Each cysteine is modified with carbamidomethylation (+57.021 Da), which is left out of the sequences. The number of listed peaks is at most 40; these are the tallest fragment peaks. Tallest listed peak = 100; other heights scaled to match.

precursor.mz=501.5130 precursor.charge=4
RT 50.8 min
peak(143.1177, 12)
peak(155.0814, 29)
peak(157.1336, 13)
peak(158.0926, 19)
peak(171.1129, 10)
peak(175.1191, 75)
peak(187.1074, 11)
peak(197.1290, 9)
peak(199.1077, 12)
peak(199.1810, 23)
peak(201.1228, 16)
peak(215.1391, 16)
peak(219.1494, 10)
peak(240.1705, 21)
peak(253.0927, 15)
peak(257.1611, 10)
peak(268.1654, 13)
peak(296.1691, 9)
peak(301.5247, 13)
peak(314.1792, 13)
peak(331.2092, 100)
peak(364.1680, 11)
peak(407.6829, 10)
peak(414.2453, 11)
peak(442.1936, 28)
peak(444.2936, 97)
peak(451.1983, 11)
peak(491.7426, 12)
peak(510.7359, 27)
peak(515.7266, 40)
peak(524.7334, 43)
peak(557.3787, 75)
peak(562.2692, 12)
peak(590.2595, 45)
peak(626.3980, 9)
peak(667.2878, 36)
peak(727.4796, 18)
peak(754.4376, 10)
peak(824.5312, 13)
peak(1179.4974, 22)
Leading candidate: HDSLHHSSFMPGILLGVR (high)
PTMs: none | Chemical formula: C89H139N27O24S | Monoisotopic mass: 2002.0207 Da | Error: +1.1 ppm | Matched intensity: 79% | Protein match: 4-hydroxy-tetrahydrodipicolinate reductase (dapB, A0ABY6ICP3) | Residues: 214-231 | Taxon: Streptomyces peucetius | Observed mass: 2002.023 Da | Residues the ladder does not order: H1-D2, S3-H5, G16-V17
Annotated peaks:
143.1177  internal-GI-28
155.0814  internal-PG
158.0926  y_1-17
171.1129  internal-GI
175.1191  y_1
201.1228  internal-SL
253.0927  b_2
257.1611  y_2-17
268.1654  internal-PGI
314.1792  y_3-17
331.2092  y_3
364.1680  b_6^2
407.6829  b_7^2
442.1936  b_8-18^2
444.2936  y_4
451.1983  b_8^2
515.7266  b_9-18^2
524.7334  b_9^2
557.3787  y_5
562.2692  a_5
590.2595  b_5
667.2878  b_12^2
727.4796  y_7
824.5312  y_8
1179.4974  b_10

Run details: The specimen is from Streptomyces peucetius subsp. caesius. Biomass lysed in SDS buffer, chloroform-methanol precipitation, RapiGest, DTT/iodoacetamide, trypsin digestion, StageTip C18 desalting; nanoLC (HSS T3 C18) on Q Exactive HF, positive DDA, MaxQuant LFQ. The proteins had been digested by trypsin. Instrument = Q Exactive HF; fragmentation = HCD.